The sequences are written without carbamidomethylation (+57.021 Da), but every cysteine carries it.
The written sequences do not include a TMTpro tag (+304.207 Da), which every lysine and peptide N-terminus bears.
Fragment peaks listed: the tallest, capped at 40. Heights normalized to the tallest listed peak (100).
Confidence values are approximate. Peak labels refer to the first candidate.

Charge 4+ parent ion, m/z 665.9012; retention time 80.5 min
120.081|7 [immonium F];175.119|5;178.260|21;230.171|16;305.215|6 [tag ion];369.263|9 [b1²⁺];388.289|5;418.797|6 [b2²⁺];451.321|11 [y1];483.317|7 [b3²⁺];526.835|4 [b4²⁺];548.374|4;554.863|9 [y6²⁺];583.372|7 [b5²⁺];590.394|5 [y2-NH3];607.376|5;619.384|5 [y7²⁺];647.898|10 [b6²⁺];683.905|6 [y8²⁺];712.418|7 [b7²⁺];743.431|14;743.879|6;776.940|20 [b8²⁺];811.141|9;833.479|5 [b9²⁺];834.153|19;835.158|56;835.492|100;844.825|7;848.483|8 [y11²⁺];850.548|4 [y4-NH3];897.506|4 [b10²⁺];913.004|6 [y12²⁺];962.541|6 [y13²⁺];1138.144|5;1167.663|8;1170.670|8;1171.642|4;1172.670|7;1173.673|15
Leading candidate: KVESLEEEIQFLRK
Confidence: 0.99
Modifications: only the fixed ones | Elemental formula: C102[13C]21H205N23[15N]6O34 | Calculated monoisotopic mass: 2659.5730 Da | Precursor error: +1.0 ppm | Explained intensity: 33% | Bond coverage: 11 of 13 | Source protein: Glial fibrillary acidic protein (Gfap, P03995) | Residues whose order the peaks leave open: F11-R13

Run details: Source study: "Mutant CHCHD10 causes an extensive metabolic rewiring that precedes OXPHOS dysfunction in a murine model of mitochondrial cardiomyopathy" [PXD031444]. Organism(s): Mus musculus. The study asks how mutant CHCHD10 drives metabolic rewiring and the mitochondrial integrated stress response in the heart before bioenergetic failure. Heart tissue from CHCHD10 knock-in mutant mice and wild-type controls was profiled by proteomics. Sample details: material: heart. Enzymatic digestion was performed using trypsin. The spectra come from Orbitrap Fusion Lumos, and fragmentation was by HCD.